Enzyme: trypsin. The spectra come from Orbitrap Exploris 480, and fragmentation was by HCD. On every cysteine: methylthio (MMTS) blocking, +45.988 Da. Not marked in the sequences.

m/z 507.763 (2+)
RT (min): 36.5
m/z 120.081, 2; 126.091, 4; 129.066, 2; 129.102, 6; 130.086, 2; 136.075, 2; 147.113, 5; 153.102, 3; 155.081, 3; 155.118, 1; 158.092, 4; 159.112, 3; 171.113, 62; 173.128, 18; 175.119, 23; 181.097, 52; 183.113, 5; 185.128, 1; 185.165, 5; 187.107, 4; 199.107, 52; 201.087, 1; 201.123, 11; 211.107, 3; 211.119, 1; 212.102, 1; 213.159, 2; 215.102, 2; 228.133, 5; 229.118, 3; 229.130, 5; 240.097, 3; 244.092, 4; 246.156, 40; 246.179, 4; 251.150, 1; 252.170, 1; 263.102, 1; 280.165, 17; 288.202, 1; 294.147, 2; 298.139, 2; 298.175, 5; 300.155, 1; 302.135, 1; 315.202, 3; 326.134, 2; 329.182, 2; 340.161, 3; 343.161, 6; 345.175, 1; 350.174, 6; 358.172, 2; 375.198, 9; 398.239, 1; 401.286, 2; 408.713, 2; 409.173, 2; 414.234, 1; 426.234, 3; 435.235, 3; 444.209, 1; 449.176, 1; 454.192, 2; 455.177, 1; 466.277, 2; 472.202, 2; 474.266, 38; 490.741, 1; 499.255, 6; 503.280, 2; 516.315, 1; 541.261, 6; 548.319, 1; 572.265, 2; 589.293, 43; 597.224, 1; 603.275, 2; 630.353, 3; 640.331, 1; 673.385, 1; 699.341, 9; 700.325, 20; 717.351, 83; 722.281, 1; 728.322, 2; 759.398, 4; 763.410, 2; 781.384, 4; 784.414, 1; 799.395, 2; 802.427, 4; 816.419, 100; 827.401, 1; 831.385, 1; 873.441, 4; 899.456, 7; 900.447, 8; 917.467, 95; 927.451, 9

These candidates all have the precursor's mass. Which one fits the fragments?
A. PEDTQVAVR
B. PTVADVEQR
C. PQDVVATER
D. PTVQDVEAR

D (PTVQDVEAR). Number of matched b and y ions: 2 for A, 7 for B, 2 for C and 14 for D.

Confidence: 99%
Matched peaks: y1-NH3 at 158.092, a2 at 171.113, internal TV-CO at 173.128, y1 at 175.119, b2-H2O at 181.097, internal TV-H2O at 183.113, internal DV-CO at 187.107, b2 at 199.107, internal EA at 201.087, internal TV at 201.123, internal VE-H2O at 211.107, internal DV at 215.102, internal VQ at 228.133, internal VE at 229.118, y2-NH3 at 229.130, internal QD at 244.092, y2 at 246.156, b3-H2O at 280.165, b3 at 298.175, internal VEA at 300.155, internal TVQ at 329.182, internal VQD at 343.161, y6-H2O^2+ at 350.174, y3-NH3 at 358.172, y3 at 375.198, a4 at 398.239, y7^2+ at 408.713, b4 at 426.234, internal TVQD at 444.209, internal QDVE at 472.202, y4 at 474.266, precursor-NH3^2+ at 499.255, b5 at 541.261, y5-NH3 at 572.265, y5 at 589.293, b6 at 640.331, y6-H2O at 699.341, y6-NH3 at 700.325, y6 at 717.351, y7-NH3 at 799.395, y7 at 816.419, y8-H2O at 899.456, y8-NH3 at 900.447, y8 at 917.467